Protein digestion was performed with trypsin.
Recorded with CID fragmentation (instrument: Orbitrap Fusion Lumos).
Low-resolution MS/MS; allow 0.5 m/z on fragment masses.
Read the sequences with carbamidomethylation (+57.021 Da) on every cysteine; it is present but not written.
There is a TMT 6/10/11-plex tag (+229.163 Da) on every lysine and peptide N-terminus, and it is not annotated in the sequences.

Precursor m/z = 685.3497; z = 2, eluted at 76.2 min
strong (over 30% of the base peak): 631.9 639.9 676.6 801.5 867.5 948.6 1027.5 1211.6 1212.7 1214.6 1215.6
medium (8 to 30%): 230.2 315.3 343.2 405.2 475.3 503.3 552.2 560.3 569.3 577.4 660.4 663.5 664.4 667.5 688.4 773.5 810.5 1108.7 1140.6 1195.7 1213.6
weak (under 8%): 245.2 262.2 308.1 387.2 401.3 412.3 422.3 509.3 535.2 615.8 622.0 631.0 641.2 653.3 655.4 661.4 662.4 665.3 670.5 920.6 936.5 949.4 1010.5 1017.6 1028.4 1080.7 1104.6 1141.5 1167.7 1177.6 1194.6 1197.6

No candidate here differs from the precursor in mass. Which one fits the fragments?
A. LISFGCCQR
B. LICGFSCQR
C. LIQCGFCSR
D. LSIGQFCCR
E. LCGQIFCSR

Selected: E, LCGQIFCSR.

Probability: 99%
Labelled peaks:
  262.2 y2
  422.3 y3
  569.3 y4
  810.5 y6
  867.5 y7
  1027.5 y8
  343.2 b1
  503.3 b2
  560.3 b3
  688.4 b4
  801.5 b5
  948.6 b6
  1108.7 b7
  1195.7 b8
  245.2 y2-NH3
  405.2 y3-NH3
  552.2 y4-NH3
  664.4 y5-H2O
  1010.5 y8-NH3
  670.5 b4-H2O
  1177.6 b8-H2O
  315.3 a1
  475.3 a2
  660.4 a4
  773.5 a5
  920.6 a6
  1080.7 a7
  1167.7 a8
  676.6 precursor-H2O++
  1028.4 y8 13C